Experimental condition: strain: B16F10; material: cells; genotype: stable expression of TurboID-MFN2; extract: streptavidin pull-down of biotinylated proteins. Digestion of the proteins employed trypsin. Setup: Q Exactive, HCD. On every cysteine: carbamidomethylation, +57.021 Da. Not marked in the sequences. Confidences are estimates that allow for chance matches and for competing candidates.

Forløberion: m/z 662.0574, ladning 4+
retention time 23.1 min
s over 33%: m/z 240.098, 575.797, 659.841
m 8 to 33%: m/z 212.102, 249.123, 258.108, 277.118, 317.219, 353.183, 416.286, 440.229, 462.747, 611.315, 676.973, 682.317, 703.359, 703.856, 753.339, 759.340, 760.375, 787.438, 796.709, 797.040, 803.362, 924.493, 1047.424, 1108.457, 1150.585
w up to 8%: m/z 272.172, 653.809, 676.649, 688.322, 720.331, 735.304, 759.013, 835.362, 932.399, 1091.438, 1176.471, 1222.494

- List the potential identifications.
  EQLTEHN[Deamidated]GTDNSPAPEHNQEVGLK
Probability correct: 95%

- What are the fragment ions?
  y3 = 317.219 | y4 = 416.286 | y7 = 787.438 | y8 = 924.493 | y8^2+ = 462.747 | y10 = 1150.585 | y10^2+ = 575.797 | y11^2+ = 611.315 | y12^2+ = 659.841 | y12^3+ = 440.229 | y13^2+ = 703.359 | y14^2+ = 760.375 | y19^3+ = 682.317 | y21^3+ = 759.013 | y22^3+ = 796.709 | b2 = 258.108 | b2-H2O = 240.098 | b3-H2O = 353.183 | b6-H2O = 720.331 | b7-H2O = 835.362 | b10-H2O = 1108.457 | b11-H2O = 1222.494 | int PEHNQE = 735.304 | y13^2+ iso1 = 703.856 | y22^3+ iso1 = 797.040